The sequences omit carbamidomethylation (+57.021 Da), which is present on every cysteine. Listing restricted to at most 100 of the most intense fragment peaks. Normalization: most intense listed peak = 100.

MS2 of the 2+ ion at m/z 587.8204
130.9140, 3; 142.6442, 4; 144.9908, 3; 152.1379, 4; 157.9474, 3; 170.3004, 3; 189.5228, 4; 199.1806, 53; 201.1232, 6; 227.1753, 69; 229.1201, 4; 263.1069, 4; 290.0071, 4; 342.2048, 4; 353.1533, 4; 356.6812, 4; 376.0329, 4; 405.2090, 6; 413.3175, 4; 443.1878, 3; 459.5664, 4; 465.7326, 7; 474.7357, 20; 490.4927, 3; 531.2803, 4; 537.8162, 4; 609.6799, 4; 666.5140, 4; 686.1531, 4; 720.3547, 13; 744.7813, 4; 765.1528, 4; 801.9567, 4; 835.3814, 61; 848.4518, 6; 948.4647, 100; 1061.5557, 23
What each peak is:
405.2090	y_3
720.3547	y_5
835.3814	y_6
948.4647	y_7
474.7357	y_7(2+)
1061.5557	y_8
531.2803	y_8(2+)
227.1753	b_2
465.7326	y_7-H2O(2+)
199.1806	a_2
201.1232	ID-CO internal
229.1201	ID internal
342.2048	LID internal
Call: ILIDSK[+100.0160]TER
How sure: 0.99
Modifications: succinylation on K6 | Chemical formula: C50H87N13O19 | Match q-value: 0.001 | Source protein: Dihydrolipoyl dehydrogenase, mitochondrial (LPD1, P09624) | Position in protein: 432-440 | Taxon: Saccharomyces cerevisiae | Neutral mass: 1173.626 Da | Order not fixed by the main ion series: S5-K6, T7-R9

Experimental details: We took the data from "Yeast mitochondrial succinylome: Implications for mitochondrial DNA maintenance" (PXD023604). The sample was prepared from Saccharomyces cerevisiae. The study maps lysine succinylation of proteins in purified mitochondria of Saccharomyces cerevisiae. Mitoplasts from wild type and an LSC1 deletion strain (succinyl-CoA ligase subunit) were analysed in biological triplicates, with anti-succinyllysine enrichment and a protein background aliquot. Digestion enzyme: trypsin. Setup: LTQ Orbitrap Elite, HCD.